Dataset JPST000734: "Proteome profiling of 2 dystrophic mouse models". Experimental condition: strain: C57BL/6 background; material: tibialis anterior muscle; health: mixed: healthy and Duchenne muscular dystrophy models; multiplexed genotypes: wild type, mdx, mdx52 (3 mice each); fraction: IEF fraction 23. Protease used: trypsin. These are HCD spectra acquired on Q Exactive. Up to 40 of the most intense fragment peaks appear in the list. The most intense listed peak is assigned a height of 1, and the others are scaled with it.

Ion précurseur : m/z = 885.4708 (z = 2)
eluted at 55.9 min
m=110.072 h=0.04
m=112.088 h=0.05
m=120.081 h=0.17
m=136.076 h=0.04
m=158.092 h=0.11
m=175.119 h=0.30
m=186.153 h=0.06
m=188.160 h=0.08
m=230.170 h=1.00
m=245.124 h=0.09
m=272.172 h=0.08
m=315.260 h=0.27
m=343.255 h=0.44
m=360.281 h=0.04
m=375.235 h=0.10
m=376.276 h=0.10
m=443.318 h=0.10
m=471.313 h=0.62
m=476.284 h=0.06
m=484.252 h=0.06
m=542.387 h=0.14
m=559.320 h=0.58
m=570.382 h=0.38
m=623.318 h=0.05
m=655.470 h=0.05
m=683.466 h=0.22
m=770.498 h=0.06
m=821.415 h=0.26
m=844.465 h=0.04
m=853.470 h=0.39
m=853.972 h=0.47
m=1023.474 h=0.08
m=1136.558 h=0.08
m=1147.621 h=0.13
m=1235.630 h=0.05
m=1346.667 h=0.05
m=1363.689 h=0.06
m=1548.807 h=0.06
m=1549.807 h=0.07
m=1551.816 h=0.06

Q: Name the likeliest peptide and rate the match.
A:
  [+229.1629]-LQVISDFDM[+15.9949]TLSR	0.99

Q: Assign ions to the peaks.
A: 112.088 is imm R-NH3; 120.081 is imm F; 158.092 is y(1)-NH3; 175.119 is y(1); 230.170 is tag ion; 245.124 is y(2)-NH3; 315.260 is a(1); 343.255 is b(1); 375.235 is y(3); 443.318 is a(2); 471.313 is b(2); 476.284 is y(4); 542.387 is a(3); 559.320 is y(5)-CH4SO; 570.382 is b(3); 623.318 is y(5); 655.470 is a(4); 683.466 is b(4); 770.498 is b(5); 821.415 is y(7)-CH4SO; 853.470 is precursor-CH4SO++; 853.972 is precursor-CH4SO++ 13C; 1023.474 is y(9)-CH4SO; 1136.558 is y(10)-CH4SO; 1147.621 is b(8); 1235.630 is y(11)-CH4SO; 1363.689 is y(12)-CH4SO

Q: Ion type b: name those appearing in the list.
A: b1, b2, b3, b4, b5 and b8.